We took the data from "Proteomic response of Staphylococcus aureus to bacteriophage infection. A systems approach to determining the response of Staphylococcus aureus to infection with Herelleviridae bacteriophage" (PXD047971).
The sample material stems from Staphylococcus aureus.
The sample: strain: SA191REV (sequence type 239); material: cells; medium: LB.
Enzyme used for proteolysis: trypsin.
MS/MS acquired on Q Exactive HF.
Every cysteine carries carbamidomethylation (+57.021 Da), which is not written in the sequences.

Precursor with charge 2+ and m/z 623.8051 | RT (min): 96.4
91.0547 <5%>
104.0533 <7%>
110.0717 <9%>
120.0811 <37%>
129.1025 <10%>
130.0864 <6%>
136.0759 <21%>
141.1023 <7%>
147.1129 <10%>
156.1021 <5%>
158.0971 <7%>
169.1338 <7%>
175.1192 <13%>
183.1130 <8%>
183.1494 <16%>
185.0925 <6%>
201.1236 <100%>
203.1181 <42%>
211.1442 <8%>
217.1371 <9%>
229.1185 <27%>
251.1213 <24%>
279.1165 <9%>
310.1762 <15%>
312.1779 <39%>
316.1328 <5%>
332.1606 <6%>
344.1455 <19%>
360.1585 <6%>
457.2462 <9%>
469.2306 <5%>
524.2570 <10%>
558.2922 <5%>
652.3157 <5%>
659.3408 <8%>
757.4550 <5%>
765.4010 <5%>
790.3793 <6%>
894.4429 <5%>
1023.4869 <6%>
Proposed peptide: DLDLMTTFYK
Posterior probability: 0.99
Formula: C57H87N11O18S
Calculated mass: 1245.5951 Da
Mass error: +0.4 ppm
Explained intensity: 51%
Bonds covered: 7 of 9
Neutral mass: 1245.596 Da
Order not shown by the fragments: D1-L2, L4-M5
Peaks accounted for:
* 201.1236 = a2
* 120.0811 = Imm-F
* 229.1185 = b2
* 136.0759 = Imm-Y
* 344.1455 = b3
* 310.1762 = y2
* 129.1025 = y1-H2O
* 147.1129 = y1
* 457.2462 = y3
* 659.3408 = y5
* 104.0533 = Imm-M
* 360.1585 = int. DLM
* 130.0864 = y1-NH3
* 558.2922 = y4